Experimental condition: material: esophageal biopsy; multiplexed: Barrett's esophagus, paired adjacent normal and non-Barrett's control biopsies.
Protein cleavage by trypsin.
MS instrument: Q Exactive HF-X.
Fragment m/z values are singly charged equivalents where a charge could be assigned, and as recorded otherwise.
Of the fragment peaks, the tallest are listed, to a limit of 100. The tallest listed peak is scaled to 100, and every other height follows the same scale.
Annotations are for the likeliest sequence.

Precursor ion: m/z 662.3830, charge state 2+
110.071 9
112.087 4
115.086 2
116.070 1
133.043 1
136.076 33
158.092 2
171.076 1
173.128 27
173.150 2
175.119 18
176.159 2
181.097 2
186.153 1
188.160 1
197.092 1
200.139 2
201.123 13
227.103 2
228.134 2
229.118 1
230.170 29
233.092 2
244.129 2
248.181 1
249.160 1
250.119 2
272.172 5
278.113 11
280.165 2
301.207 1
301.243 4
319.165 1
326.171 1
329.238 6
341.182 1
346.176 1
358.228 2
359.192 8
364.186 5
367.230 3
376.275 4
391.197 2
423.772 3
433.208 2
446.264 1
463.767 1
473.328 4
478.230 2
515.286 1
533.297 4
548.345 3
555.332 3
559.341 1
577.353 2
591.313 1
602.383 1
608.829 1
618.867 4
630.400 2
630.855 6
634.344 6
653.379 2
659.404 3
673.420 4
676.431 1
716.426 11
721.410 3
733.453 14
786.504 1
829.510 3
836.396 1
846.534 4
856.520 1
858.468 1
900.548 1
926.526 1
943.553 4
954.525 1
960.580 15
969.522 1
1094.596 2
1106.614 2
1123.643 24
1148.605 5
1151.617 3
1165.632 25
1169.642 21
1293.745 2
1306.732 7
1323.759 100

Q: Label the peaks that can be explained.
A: y1 (175.12), y4 (676.43), y5 (733.45), y5++ (367.23), y6 (846.53), y6++ (423.77), y7 (960.58), y8 (1123.64), y9++ (618.87), b2 (201.12), b3 (364.19), b4 (478.23), b5 (591.31), y1-NH3 (158.09), y3-NH3 (602.38), y4-NH3 (659.40), y5-NH3 (716.43), y5-H2O++ (358.23), y6-NH3 (829.51), y7-NH3 (943.55), y8-NH3 (1106.61), b3-H2O (346.18), a2 (173.13), prec-H2O++ (653.38), prec (1323.76), internal LGG (228.13), internal LYN (391.20), internal GGSK[TMT6plex] (559.34), Imm-R-NH3 (112.09), Imm-Y (136.08), whole tag (230.17)

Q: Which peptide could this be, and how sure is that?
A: SLYNLGGSK[TMT6plex]R
Confidence in the match: secure
Runners-up: none found

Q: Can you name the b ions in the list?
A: b2, b3, b4 and b5.

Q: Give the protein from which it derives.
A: Keratin, type II cytoskeletal 5 (KRT5, P13647), residues 64 to 73.

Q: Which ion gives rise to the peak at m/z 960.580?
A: That peak, m/z 960.580, is y7: the last 7 residues (NLGGSKR), charge 1+.